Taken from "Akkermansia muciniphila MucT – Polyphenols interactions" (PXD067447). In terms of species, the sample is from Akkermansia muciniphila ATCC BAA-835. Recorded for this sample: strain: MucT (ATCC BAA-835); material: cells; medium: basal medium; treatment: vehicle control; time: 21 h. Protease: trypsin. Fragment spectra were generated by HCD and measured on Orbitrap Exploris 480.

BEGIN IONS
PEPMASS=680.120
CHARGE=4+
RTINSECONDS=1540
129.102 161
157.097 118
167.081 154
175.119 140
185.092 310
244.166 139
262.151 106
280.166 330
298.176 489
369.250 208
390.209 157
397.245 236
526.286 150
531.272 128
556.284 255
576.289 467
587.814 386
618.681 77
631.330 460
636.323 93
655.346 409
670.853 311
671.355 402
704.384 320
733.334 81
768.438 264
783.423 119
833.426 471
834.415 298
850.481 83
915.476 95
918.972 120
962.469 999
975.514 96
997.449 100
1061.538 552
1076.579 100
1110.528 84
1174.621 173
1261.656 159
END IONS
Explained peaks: y2 +PK (244.17); y7 (733.33); y9 +YT (997.45); y10 +L (1110.53); y17^2 (918.97); y18^2 +I (975.51); b5 (556.28); b6 +V (655.35); b7 +I (768.44); y1-18 (129.10)
Ranked matches:
#1 RGDNLVIIADGKNKILYTTDGSEPK: 90%
Modifications: none | Formula: C118H197N33O40 | Monoisotopic mass: 2716.4396 Da | Share of listed intensity explained: 17% | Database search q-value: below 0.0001 | Species: Akkermansia muciniphila | Precursor neutral mass: 2716.451 Da